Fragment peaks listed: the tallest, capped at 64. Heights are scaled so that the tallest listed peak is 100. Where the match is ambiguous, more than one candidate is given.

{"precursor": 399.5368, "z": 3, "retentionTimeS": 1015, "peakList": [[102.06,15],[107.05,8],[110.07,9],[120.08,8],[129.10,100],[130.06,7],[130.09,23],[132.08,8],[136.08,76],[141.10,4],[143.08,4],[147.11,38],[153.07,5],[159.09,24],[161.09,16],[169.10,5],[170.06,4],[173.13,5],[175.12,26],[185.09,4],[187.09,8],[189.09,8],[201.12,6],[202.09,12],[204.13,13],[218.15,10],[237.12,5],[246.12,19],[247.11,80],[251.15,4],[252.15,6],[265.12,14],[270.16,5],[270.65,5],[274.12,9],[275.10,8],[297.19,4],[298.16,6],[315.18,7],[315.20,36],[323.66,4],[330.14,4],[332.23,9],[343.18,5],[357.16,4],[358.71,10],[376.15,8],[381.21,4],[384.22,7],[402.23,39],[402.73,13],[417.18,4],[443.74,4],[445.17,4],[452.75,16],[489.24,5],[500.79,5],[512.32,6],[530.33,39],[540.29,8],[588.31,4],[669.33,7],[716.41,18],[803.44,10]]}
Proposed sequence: EYTSWKSPAK (confidence 0.99)
Modified residues: none | Formula: C55H81N13O17 | Calculated mass: 1195.5873 Da | Precursor mass error: +1.0 ppm | Share of listed intensity explained: 66% | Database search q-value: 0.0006 | Protein match: Dystrobrevin alpha (DTNA, Q9Y4J8) | Location: 288-297 | Protein's organism: Homo sapiens | Observed mass: 1195.589 Da | Residues the ladder does not order: E1-Y2
Labelled peaks:
* 147.11 = y1
* 218.15 = y2
* 315.20 = y3
* 402.23 = y4
* 530.33 = y5
* 716.41 = y6
* 358.71 = y6++
* 803.44 = y7
* 452.75 = y8++
* 129.10 = y1-H2O
* 130.09 = y1-NH3
* 201.12 = y2-NH3
* 297.19 = y3-H2O
* 384.22 = y4-H2O
* 512.32 = y5-H2O
* 443.74 = y8-H2O++
* 275.10 = b2-H2O
* 376.15 = b3-H2O
* 102.06 = a1
* 265.12 = a2
* 141.10 = int. PA-CO
* 161.09 = int. TS-CO
* 169.10 = int. PA
* 185.09 = int. SP
* 189.09 = int. TS
* 246.12 = int. SW-CO
* 274.12 = int. SW
* 315.18 = int. WK
* 489.24 = int. SWKS
* 136.08 = Imm-Y
* 159.09 = Imm-W

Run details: The sample was sourced from Homo sapiens. Experimental condition: material: right atrium biopsy; clinical group: mitral valve regurgitation; fraction: 6. Proteolysis was carried out with trypsin. Instrument = Q Exactive; fragmentation = HCD.